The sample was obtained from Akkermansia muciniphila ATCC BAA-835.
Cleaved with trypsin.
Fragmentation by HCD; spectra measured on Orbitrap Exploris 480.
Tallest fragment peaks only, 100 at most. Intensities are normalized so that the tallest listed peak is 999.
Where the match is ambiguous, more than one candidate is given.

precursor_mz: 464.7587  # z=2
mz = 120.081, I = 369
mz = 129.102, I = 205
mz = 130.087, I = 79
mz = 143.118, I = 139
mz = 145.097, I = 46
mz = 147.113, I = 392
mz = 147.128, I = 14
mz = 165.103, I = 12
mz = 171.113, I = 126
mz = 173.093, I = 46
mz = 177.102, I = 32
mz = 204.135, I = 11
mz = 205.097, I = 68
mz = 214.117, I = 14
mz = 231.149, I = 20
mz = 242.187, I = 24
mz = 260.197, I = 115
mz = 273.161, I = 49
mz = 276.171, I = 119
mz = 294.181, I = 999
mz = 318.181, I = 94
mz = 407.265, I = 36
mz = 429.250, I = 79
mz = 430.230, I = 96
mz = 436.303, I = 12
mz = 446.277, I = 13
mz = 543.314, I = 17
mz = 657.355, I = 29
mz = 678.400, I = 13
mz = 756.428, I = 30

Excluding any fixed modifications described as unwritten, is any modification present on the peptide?
No, none.

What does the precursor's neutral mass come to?
A neutral mass of 927.503 Da follows from (m/z − 1.00728) × 2.

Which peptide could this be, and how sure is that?
  TAVNIPEGK (prob. 99%)

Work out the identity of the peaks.
147.113 = y1 | 204.135 = y2 | 430.230 = y4 | 543.314 = y5 | 657.355 = y6 | 756.428 = y7 | 173.093 = b2 | 129.102 = y1-H2O | 130.087 = y1-NH3 | 145.097 = a2

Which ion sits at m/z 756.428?
What appears at m/z 756.428 is y7, namely the last 7 residues (VNIPEGK), charge 1+.

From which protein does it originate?
3-dehydroquinate synthase (aroB, B2URF8), residues 144 to 152.

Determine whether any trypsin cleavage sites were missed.
None were missed.

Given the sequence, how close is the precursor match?
The expected m/z is 464.7585, making the error +0.3 ppm.